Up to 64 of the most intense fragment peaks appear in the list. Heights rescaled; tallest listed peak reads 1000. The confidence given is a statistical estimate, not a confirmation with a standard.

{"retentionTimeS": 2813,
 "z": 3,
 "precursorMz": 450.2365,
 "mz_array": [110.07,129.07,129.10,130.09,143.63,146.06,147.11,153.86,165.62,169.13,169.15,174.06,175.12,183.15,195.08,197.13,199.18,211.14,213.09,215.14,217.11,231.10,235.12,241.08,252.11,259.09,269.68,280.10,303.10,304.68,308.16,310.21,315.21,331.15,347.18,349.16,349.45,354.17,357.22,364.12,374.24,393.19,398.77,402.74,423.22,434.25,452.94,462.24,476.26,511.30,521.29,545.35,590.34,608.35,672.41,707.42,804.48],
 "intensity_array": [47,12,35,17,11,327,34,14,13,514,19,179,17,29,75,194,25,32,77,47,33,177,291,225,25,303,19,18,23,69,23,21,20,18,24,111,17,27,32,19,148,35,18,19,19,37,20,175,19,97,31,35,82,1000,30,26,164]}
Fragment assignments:
y1 147.11
y3 374.24
y4 511.30
y5 608.35
y5 2+ 304.68
y6 707.42
y7 804.48
y7 2+ 402.74
b1 174.06
b2 303.10
y1-H2O 129.10
y1-NH3 130.09
y3-NH3 357.22
a1 146.06
internal PV-CO 169.13
internal LP-CO 183.15
internal PV 197.13
internal LP 211.14
internal EE-CO 231.10
internal PH 235.12
internal EE-H2O 241.08
internal HN 252.11
internal EE 259.09
internal PHN 349.16
internal PHNI 462.24
imm. H 110.07
Call: [Acetyl]-MEELPVPHNIK, almost certain, 99%
Mods: acetylation on the N-terminus
Precursor error: +1.5 ppm
Share of listed intensity explained: 83%
Backbone bonds with an ion: 8 of 10
Protein match: Phytanoyl-CoA hydroxylase-interacting protein-like (PHYHIPL, Q96FC7)
Location: 47-57
Taxon: Homo sapiens
Precursor neutral mass: 1347.688 Da
Residues whose order the peaks leave open: E3-L4, N9-I10

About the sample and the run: Sample from Homo sapiens. Fragmented by HCD.